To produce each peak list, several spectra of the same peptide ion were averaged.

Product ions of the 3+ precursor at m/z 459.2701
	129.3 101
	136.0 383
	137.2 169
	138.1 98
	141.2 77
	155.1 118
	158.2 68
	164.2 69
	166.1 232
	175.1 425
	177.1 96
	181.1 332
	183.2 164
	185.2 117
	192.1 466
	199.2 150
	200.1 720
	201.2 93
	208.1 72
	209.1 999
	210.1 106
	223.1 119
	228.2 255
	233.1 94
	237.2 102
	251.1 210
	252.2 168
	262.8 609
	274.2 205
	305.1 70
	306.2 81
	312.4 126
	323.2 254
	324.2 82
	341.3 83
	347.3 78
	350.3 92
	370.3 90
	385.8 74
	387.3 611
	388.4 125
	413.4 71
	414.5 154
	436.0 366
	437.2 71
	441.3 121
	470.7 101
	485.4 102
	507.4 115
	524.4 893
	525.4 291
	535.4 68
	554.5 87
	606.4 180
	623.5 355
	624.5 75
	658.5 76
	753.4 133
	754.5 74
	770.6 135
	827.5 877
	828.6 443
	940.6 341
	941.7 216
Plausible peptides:
1. AHNLIGFVHLVR (secure)
Bonds covered: 11 of 11
Assignments:
	129.3 101 [none]
	136.0 383 [none]
	137.2 169 [none]
	138.1 98 [none]
	141.2 77 [none]
	155.1 118 [none]
	158.2 68 [y1-NH3]
	164.2 69 [none]
	166.1 232 [none]
	175.1 425 [y1]
	177.1 96 [none]
	181.1 332 [a2]
	183.2 164 [none]
	185.2 117 [none]
	192.1 466 [none]
	199.2 150 [none]
	200.1 720 [none]
	201.2 93 [none]
	208.1 72 [none]
	209.1 999 [b2]
	210.1 106 [none]
	223.1 119 [none]
	228.2 255 [none]
	233.1 94 [none]
	237.2 102 [none]
	251.1 210 [none]
	252.2 168 [none]
	262.8 609 [y4²⁺]
	274.2 205 [y2]
	305.1 70 [b3-H2O]
	306.2 81 [b3-NH3]
	312.4 126 [y5²⁺]
	323.2 254 [b3]
	324.2 82 [none]
	341.3 83 [none]
	347.3 78 [none]
	350.3 92 [none]
	370.3 90 [y3-NH3]
	385.8 74 [y6²⁺]
	387.3 611 [y3]
	388.4 125 [y3+i]
	413.4 71 [none]
	414.5 154 [y7²⁺]
	436.0 366 [y11³⁺]
	437.2 71 [none]
	441.3 121 [none]
	470.7 101 [y8²⁺]
	485.4 102 [none]
	507.4 115 [y4-NH3]
	524.4 893 [y4]
	525.4 291 [y4+i]
	535.4 68 [none]
	554.5 87 [none]
	606.4 180 [b6]
	623.5 355 [y5]
	624.5 75 [y5+i]
	658.5 76 [none]
	753.4 133 [b7]
	754.5 74 [b7+i]
	770.6 135 [y6]
	827.5 877 [y7]
	828.6 443 [y7+i]
	940.6 341 [y8]
	941.7 216 [y8+i]

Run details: The analysed material came from Zea mays. The spectra were recorded with HCD fragmentation. Expect fragment mass errors of up to 0.5 m/z.